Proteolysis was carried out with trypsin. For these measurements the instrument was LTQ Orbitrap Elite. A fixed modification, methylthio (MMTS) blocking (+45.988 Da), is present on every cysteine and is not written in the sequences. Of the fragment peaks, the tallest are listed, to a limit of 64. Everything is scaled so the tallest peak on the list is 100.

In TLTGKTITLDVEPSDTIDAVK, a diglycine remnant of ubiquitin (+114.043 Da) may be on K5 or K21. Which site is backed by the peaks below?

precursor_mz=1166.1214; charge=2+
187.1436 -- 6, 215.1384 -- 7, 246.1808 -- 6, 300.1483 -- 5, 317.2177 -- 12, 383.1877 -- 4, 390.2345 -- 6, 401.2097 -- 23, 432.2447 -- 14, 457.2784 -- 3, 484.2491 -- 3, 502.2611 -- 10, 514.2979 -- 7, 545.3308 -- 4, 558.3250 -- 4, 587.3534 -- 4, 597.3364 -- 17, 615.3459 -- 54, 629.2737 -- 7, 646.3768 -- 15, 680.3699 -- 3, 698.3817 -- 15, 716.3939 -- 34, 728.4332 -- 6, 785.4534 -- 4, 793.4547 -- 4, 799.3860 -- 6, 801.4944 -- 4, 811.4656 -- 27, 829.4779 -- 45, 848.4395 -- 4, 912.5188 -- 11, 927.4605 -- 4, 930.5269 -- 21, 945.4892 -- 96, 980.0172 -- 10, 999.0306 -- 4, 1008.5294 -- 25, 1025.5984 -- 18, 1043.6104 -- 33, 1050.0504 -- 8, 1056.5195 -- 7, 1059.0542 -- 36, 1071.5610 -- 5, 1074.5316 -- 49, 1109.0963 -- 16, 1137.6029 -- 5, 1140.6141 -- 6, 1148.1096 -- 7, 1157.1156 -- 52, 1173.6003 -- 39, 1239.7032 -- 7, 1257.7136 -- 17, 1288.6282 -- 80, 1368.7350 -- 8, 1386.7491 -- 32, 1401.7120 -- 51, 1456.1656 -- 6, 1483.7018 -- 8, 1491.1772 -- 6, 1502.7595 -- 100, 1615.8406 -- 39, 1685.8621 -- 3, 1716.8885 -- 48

K5, not K21, is consistent with y9 at 945.4892, y12 at 1288.6282 and y14 at 1502.7595. The answer is K5, corresponding to TLTGK(+114.04)TITLDVEPSDTIDAVK.

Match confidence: strong, 90%
Peak assignments: {"a2": 187.1436, "b2": 215.1384, "y2": 246.1808, "y3": 317.2177, "y4": 432.2447, "internal K(+114.04)TI": 457.2784, "internal TGK(+114.04)T": 502.2611, "internal LTGK(+114.04)": 514.2979, "y5": 545.3308, "internal K(+114.04)TIT": 558.3250, "a5": 587.3534, "b5-H2O": 597.3364, "b5": 615.3459, "internal PSDTID": 629.2737, "y6": 646.3768, "b6-H2O": 698.3817, "b6": 716.3939, "b7-H2O": 811.4656, "b7": 829.4779, "y8": 848.4395, "b8-H2O": 912.5188, "b8": 930.5269, "y9": 945.4892, "y17++": 980.0172, "y18++": 1008.5294, "b9-H2O": 1025.5984, "b9": 1043.6104, "y19-H2O++": 1050.0504, "y10-H2O": 1056.5195, "y19++": 1059.0542, "y10": 1074.5316, "parent-H2O++": 1157.1156, "y11": 1173.6003, "b11-H2O": 1239.7032, "b11": 1257.7136, "y12": 1288.6282, "b12-H2O": 1368.7350, "b12": 1386.7491, "y13": 1401.7120, "y14": 1502.7595, "y15": 1615.8406, "b15": 1685.8621, "y16": 1716.8885}